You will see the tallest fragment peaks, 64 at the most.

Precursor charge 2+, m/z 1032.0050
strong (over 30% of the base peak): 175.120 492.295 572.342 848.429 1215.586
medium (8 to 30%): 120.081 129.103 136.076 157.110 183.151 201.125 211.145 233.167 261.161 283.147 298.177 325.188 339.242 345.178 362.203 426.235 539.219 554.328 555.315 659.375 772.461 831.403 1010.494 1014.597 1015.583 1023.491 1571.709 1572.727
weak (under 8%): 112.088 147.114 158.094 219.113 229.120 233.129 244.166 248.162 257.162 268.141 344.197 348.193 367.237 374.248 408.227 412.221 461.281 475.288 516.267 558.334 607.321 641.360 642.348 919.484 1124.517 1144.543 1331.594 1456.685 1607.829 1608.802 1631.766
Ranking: {"RQFVTTDANPYYDAFVR": "90%"}
Molecular formula: C94H135N25O28
Theoretical neutral mass: 2061.9908 Da
Precursor mass error: +2.2 ppm
Intensity explained: 36%
Backbone bonds with an ion: 6 of 16
From protein: Leucine--tRNA ligase, cytoplasmic (leu-6, P10857)
Protein positions: 238-254
Taxon: Neurospora crassa
Fragment assignments: 112.088: imm R-NH3 | 120.081: imm F | 136.076: imm Y | 157.110: y1-H2O | 158.094: y1-NH3 | 175.120: y1 | 257.162: y2-NH3 | 268.141: b2-NH3 | 348.193: FVT internal | 492.295: y4 | 607.321: y5 | 831.403: b7-NH3 | 848.429: b7 | 1023.491: precursor-NH3(2+) | 1144.543: y9 | 1215.586: y10 | 1456.685: b12 | 1571.709: b13 | 1631.766: y14

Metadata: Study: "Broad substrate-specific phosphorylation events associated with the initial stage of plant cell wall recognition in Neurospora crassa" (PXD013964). Sample from Neurospora crassa. Experimental condition: strain: FGSC 2489; genotype: wild type; medium: Vogel's salts, pre-grown on 2% sucrose; treatment: D-xylose; dose: 2 mM; time: 2 minute. The enzyme used for digestion was trypsin. The peptides were measured on Q Exactive.